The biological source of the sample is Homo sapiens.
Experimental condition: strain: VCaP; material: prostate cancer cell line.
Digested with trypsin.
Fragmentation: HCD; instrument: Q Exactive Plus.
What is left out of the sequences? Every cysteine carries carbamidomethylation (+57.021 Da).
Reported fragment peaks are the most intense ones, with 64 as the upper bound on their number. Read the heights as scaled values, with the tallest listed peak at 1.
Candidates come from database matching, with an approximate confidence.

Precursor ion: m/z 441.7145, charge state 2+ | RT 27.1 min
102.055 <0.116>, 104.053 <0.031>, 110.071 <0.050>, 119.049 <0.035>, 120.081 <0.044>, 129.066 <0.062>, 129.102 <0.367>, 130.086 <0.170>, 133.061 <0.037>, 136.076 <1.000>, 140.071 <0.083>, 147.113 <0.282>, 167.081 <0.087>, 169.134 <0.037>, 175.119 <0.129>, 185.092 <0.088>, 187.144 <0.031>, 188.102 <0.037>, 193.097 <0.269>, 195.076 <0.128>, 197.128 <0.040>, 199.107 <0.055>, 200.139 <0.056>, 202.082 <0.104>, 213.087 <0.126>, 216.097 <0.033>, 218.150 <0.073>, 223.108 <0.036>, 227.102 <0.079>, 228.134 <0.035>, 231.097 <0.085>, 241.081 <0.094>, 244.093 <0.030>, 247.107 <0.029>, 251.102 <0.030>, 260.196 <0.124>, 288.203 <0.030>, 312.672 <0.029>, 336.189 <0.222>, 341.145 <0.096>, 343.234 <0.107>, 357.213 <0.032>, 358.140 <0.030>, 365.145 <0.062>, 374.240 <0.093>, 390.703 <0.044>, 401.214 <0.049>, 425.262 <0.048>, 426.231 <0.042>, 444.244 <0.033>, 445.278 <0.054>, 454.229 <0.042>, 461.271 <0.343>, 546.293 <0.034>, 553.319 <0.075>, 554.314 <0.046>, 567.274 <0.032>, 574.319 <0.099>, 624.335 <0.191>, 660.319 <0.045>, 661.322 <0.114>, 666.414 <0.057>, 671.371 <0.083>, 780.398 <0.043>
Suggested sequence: EEYSNLK
Probability: 0.99
Mods: none; Calculated monoisotopic mass: 881.4131 Da; Mass error: +1.6 ppm; Bond coverage: 5 of 6; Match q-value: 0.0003; Species: Homo sapiens; Observed mass: 881.414 Da
Marked peaks:
147.113 y1
260.196 y2
374.240 y3
461.271 y4
624.335 y5
312.672 y5 2+
129.102 y1-H2O
130.086 y1-NH3
357.213 y3-NH3
444.244 y4-NH3
241.081 b2-H2O
102.055 a1
231.097 a2
200.139 internal NL-CO
202.082 internal SN
223.108 internal YS-CO
228.134 internal NL
251.102 internal YS
365.145 internal YSN
136.076 Imm-Y